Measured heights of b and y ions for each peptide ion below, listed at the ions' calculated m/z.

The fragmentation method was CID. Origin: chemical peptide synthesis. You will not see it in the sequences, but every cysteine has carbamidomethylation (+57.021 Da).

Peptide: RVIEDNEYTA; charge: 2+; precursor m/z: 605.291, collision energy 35
1019.479,0.35 <b8>; 856.416,0.13 <b7>; 841.321,0.03 <y7>; 727.373,0.01 <b6>; 712.278,0.01 <y6>;
613.330,0.01 <b5>; 560.767,1.00 <b9++>; 510.243,0.11 <b8++>; 498.303,0.04 <b4>; 369.261,0.04 <b3>;
354.166,0.04 <y3>; 191.103,0.08 <y2>

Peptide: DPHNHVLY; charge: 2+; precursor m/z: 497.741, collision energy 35
813.400,0.03 <b7>; 700.316,0.10 <b6>; 645.336,0.01 <y5>; 601.248,0.05 <b5>; 440.227,1.00 <y7++>;
407.204,0.41 <b7++>; 391.701,0.33 <y6++>; 350.662,0.11 <b6++>; 350.146,0.13 <b3>; 301.128,0.06 <b5++>;
295.165,0.10 <y2>; 182.081,0.05 <y1>

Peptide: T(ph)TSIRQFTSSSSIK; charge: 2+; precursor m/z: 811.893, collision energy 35
1476.673,0.03 <b13>; 1140.601,0.02 <y10>; 1102.493,0.01 <b9>; 984.500,0.04 <y9>; 914.413,0.01 <b7>;
856.441,0.03 <y8>; 767.345,0.04 <b6>; 738.840,0.02 <b13++>; 721.386,1.00 <y13++>; 709.373,0.05 <y7>;
682.298,0.02 <b12++>; 670.862,0.49 <y12++>; 639.286,0.02 <b5>; 638.782,0.01 <b11++>; 627.346,0.06 <y11++>;
608.325,0.05 <y6>; 570.804,0.06 <y10++>; 551.750,0.01 <b9++>; 521.293,0.03 <y5>; 434.261,0.03 <y4>;
347.229,0.03 <y3>; 260.197,0.02 <y2>